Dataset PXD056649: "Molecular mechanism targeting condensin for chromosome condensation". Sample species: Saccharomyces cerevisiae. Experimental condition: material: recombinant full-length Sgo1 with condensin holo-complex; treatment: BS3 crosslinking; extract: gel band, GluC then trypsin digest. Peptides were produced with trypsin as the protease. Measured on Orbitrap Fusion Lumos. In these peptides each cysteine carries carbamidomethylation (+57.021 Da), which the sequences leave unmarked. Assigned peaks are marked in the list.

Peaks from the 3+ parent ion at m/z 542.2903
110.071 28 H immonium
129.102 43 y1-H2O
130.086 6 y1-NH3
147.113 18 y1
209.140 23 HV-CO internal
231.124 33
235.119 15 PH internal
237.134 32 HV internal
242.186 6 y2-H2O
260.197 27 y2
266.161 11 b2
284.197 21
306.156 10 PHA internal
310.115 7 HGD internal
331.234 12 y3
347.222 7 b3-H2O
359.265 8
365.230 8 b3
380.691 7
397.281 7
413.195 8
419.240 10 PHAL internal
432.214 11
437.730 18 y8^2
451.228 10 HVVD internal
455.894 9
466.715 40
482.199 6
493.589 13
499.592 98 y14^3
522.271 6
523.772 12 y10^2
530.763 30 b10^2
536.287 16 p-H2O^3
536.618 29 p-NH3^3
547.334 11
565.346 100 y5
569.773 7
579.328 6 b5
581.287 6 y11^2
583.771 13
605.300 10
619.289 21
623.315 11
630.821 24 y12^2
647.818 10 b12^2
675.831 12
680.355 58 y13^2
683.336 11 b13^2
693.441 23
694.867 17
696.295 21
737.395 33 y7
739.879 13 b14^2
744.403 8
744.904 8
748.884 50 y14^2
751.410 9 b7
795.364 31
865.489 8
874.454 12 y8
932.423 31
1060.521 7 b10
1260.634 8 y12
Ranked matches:
#1 KHVVDATHGDPHALK (prob. 0.99)
Chemical formula: C71H113N23O21; Intensity explained: 67%; Observed mass: 1623.849 Da; Peptide ends: one end was not made by the enzyme; Stretches of unproven order: A6-T7, G9-D10, P11-H12